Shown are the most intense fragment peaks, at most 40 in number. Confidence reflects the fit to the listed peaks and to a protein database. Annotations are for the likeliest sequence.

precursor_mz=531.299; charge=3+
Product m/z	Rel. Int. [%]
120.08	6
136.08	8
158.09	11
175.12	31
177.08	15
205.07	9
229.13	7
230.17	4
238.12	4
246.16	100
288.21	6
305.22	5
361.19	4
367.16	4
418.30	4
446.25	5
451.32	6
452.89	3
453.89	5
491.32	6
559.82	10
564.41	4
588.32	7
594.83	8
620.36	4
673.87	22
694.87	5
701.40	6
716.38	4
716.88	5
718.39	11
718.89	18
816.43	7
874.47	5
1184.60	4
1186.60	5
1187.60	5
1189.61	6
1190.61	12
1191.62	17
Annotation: y1-NH3 158.09, y1 175.12, y2-NH3 229.13, y2 246.16, tag ion 305.22, y3 361.19, b5^2+ 446.25, b2 491.32, b7^2+ 559.82, y5 588.32, b3 620.36, b9^2+ 673.87, y6 701.40, y7 816.43, b5-NH3 874.47
First choice: (+304.21)-SVERDLNIDAR, probability 0.99
PTMs: a TMTpro tag on the N-terminus | Formula: C60[13C]7H115N19[15N]2O23 | Cleavages seen: 9 of 10 | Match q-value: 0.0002 | Protein: WD repeat-containing protein 81 (Wdr81, Q5ND34) | Protein positions: 33-43 | Species: Mus musculus

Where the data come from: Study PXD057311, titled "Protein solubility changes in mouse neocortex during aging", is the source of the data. The sample is from Mus musculus. Experimental condition: run type: fraction series; material: neocortex; fraction: basic pH fraction 42. Enzymatic digestion was performed using trypsin. Fragmentation by HCD; spectra measured on Orbitrap Exploris 480.